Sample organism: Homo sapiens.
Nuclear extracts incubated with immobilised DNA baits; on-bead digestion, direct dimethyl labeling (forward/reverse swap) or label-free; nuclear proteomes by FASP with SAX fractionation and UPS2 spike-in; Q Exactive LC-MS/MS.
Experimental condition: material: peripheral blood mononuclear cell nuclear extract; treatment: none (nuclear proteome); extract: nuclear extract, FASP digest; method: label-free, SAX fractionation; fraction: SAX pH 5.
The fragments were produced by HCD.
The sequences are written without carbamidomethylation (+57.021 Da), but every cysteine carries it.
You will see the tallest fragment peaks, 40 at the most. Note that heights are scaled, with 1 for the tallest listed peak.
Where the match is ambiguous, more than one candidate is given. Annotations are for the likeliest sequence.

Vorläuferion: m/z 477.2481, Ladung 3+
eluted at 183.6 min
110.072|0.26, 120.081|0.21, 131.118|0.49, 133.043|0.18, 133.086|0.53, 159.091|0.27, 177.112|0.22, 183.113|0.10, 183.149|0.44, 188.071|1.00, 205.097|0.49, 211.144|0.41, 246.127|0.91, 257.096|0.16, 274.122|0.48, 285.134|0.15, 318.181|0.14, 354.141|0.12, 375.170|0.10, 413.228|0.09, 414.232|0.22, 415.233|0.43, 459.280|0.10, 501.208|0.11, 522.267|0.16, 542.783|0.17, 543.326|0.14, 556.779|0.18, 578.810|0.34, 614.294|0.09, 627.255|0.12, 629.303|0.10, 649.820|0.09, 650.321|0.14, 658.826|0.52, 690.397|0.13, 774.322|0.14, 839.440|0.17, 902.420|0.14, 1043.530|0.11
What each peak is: 205.097 y1, 318.181 y2, 415.233 y3, 543.326 y4, 690.397 y5, 414.232 y6^2+, 1043.530 y8, 522.267 y8^2+, 578.810 y9^2+, 658.826 y10^2+, 274.122 b2, 556.779 b9^2+, 649.820 y10-H2O^2+, 246.127 a2, 183.149 int PL-CO, 211.144 int PL, 285.134 int HF, 354.141 int TDH, 375.170 int CLT, 413.228 int HFK, 501.208 int TDHF, 110.072 imm H, 120.081 imm F, 133.043 imm C(cam), 159.091 imm W, 650.321 y10-H2O^2+ 13C
Leading candidate: ICLTDHFKPLW, probability 99%
Modifications: only the fixed ones; Formula: C68H100N16O16S; Theoretical neutral mass: 1428.7224 Da; Explained intensity: 66%; Bond coverage: 9 of 10; Protein's organism: Homo sapiens; Measured neutral mass: 1428.722 Da; Order not fixed by the main ion series: T4-D5